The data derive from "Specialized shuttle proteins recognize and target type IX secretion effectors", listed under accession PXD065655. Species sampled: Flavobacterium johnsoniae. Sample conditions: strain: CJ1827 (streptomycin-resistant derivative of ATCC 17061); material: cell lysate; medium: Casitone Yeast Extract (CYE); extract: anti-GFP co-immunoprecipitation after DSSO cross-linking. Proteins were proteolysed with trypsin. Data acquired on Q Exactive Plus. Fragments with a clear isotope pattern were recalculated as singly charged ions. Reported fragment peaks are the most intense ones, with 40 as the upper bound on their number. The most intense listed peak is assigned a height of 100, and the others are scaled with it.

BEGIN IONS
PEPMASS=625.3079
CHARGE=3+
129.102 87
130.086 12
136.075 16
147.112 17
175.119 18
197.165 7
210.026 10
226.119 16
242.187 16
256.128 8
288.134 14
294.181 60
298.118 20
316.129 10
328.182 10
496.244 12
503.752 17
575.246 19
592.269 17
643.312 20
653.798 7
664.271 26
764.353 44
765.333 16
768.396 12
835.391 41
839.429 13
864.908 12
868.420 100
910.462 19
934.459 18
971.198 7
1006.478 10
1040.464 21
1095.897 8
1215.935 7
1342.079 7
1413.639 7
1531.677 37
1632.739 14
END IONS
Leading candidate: KLTPEHQGDPQFSDFK (confident)
Modified residues: none
Monoisotopic mass: 1872.9006 Da
Precursor mass error: +0.7 ppm
Share of listed intensity explained: 60%
Bonds covered: 8 of 15
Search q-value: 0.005
From protein: Type IX secretion system membrane protein PorP/SprF (Fjoh_3951, A5FCV6)
Termini: one end was not made by the enzyme
Fragment assignments:
- y1, 147.112
- y2, 294.181
- y4, 496.244
- y5, 643.312
- y7, 868.420
- y9, 1040.464
- y13, 1531.677
- y14, 1632.739
- b2, 242.187
- b9, 1006.478
- b9^2, 503.752
- y1-H2O, 129.102
- y1-NH3, 130.086
- y15-NH3^2, 864.908
- internal PQ, 226.119
- internal PQFSD, 575.246
- internal PEHQGD, 664.271